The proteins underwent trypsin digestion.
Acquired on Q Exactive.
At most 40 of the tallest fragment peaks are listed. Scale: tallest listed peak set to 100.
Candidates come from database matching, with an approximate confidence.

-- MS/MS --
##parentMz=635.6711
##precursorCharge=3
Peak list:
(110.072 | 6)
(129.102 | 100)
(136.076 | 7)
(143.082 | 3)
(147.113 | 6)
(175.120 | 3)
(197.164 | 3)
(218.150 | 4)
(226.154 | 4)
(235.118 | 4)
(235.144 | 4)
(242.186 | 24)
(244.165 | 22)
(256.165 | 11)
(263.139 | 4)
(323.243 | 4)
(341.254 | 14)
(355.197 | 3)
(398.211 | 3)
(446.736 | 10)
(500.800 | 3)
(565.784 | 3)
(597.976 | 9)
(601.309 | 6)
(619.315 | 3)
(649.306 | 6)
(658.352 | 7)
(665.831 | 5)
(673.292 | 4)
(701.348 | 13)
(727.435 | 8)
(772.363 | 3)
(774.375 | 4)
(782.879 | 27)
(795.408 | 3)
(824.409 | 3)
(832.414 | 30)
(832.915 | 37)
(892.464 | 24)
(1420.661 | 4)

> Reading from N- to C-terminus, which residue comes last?
Lysine, K.

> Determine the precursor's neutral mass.
With 1.00728 as the proton mass, (m/z − 1.00728) × 3 = 1903.991 Da.

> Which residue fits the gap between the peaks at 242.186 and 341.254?
The gap amounts to 99.068; the matching residue is valine (V) at residue mass 99.068.

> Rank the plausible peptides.
LKVYAEATHPHSAQQPK
Confidence: 99%
Close rivals: none close

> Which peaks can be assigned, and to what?
y1	147.113
y2	244.165
y6	658.352
y7	795.408
y7²⁺	398.211
y8	892.464
y8²⁺	446.736
y10²⁺	565.784
y11²⁺	601.309
y12²⁺	665.831
y13²⁺	701.348
y14²⁺	782.879
y15²⁺	832.414
y16³⁺	597.976
b2	242.186
b3	341.254
y1-H2O	129.102
y2-H2O	226.154
y3-NH3	355.197
y14-NH3²⁺	774.375
b3-H2O	323.243
int. HP	235.118
int. VY-CO	235.144
int. VY	263.139
int. PHSAQQ	649.306
immonium H	110.072
immonium Y	136.076
y15²⁺ iso1	832.915